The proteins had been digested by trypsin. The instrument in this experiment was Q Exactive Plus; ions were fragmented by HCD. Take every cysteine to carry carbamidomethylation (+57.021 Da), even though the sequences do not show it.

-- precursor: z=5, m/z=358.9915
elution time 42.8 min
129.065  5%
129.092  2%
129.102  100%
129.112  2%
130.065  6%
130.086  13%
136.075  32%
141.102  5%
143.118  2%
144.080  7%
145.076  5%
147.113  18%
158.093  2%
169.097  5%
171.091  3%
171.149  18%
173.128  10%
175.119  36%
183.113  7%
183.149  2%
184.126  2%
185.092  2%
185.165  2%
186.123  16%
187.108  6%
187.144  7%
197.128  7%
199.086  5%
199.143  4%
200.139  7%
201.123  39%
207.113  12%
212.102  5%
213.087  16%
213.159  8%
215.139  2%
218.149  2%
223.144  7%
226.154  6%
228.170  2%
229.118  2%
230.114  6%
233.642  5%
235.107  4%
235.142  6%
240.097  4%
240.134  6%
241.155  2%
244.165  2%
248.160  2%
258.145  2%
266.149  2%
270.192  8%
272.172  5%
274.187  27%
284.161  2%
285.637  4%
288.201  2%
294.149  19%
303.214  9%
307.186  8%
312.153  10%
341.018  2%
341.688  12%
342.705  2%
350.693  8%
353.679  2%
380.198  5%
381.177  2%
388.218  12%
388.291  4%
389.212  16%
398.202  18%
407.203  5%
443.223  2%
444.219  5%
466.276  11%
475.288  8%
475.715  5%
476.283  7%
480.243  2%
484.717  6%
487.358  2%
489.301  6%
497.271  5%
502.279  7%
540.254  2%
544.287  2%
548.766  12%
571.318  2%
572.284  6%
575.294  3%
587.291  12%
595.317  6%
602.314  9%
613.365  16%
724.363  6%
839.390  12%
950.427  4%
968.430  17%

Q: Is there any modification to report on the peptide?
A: Modifications to report: none.

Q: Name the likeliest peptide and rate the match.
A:
1. GKPDVVVKEDEEYKR: very high

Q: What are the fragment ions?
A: 129.11 Imm-R, 136.08 Imm-Y, 158.09 y1-NH3, 169.10 b2-NH3, 175.12 y1, 186.12 b2, 233.64 y3++, 240.13 b5-H2O++, 266.15 b3-NH3, 303.21 y2, 312.15 PDV internal, 353.68 y5-H2O++, 381.18 b4-NH3, 398.20 b4, 466.28 y3, 475.72 y7-H2O++, 480.24 b5-NH3, 484.72 y7++, 497.27 b5, 540.25 y8-NH3++, 548.77 y8++, 595.32 y4, 724.36 y5, 839.39 y6, 950.43 y7-H2O, 968.43 y7

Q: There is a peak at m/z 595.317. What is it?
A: m/z 595.317 = y4; the last 4 residues (EYKR), charge 1+.

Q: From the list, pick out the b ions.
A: b2, b4 and b5.

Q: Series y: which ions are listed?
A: y1, y2, y3, y4, y5, y6, y7 and y8.